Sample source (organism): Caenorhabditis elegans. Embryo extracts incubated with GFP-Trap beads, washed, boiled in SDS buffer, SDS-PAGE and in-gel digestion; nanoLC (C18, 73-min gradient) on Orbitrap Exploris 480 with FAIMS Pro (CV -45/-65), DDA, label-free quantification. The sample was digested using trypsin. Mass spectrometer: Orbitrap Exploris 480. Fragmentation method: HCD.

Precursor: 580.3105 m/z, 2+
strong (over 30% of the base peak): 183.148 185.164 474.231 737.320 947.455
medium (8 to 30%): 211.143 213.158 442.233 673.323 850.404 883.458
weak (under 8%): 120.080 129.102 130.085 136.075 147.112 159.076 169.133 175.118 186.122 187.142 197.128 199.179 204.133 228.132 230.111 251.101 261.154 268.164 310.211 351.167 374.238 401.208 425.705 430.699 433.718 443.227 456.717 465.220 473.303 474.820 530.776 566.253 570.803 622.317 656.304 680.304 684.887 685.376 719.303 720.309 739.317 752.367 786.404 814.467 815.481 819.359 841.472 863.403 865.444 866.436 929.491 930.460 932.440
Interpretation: VLPLGNTNM(+15.99)GK, 99%
PTMs: oxidation on M9
Molecular formula: C49H86N14O16S
Precursor error: -0.2 ppm
Bonds covered: 9 of 10
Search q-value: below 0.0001
From protein: Probable actin-related protein 2/3 complex subunit 3 (arx-5, Q9XWV3)
Location: 14-24
Species: Caenorhabditis elegans
What each peak is: 474.231 = y(9)++, 737.320 = y(7), 183.148 = internal LP-CO, 185.164 = a(2), 947.455 = y(9), 850.404 = y(8), 442.233 = y(9)-CH4SO++, 211.143 = internal LP, 883.458 = y(9)-CH4SO, 213.158 = b(2), 673.323 = y(7)-CH4SO, 786.404 = y(8)-CH4SO, 129.102 = y(1)-H2O, 680.304 = y(6), 566.253 = y(5), 530.776 = y(10)++, 147.112 = y(1), 268.164 = internal PLG, 204.133 = y(2), 130.085 = y(1)-NH3, 310.211 = b(3), 351.167 = y(3), 719.303 = y(7)-H2O, 425.705 = y(8)++, 186.122 = y(2)-H2O